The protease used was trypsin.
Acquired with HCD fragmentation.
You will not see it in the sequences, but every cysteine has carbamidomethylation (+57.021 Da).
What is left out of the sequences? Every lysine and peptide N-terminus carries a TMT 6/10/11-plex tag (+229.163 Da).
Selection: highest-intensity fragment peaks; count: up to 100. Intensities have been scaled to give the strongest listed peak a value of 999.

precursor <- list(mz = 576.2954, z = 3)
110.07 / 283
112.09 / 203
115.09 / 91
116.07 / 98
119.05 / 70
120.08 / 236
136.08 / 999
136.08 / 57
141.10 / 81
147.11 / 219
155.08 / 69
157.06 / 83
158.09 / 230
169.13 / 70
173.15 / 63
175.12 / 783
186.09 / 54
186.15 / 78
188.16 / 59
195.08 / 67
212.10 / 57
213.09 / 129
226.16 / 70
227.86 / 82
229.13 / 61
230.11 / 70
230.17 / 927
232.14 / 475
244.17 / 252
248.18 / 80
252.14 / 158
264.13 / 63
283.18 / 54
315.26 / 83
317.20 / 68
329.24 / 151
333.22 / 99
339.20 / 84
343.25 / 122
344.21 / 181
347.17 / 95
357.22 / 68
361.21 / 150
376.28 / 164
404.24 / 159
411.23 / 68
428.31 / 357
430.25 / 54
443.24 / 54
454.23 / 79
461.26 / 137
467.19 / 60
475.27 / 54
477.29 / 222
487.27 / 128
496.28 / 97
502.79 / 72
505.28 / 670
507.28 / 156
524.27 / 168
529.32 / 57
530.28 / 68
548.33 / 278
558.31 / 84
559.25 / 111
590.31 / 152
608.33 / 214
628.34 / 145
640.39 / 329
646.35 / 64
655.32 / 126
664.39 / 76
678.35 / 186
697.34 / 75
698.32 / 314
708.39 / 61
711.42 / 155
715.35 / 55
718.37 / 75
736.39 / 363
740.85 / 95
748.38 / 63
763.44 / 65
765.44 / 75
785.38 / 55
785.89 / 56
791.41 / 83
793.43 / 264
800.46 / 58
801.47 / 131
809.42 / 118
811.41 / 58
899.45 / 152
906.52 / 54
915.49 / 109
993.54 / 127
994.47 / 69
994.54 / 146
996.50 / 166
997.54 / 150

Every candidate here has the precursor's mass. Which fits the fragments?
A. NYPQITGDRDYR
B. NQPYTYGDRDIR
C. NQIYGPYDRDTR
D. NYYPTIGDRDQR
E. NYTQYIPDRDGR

E, sequence NYTQYIPDRDGR. Matches (b and y ions) = 3 for A, 3 for B, 2 for C, 3 for D and 11 for E.

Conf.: 99%
Assignments: 136.08: immonium Y, 230.17: tag ion, 175.12: y1+, 232.14: y2+, 736.39: b4+, 698.32: y6-NH3+, 158.09: y1-NH3+, 608.33: b3+, 112.09: immonium R-NH3, 344.21: b1+, 252.14: y4++, 507.28: b2+, 590.31: b3-H2O+, 899.45: b5+, 347.17: y3+, 697.34: y6-H2O+, 718.37: b4-H2O+, 748.38: b10++, 708.39: a4+, 811.41: y7-NH3+, 715.35: y6+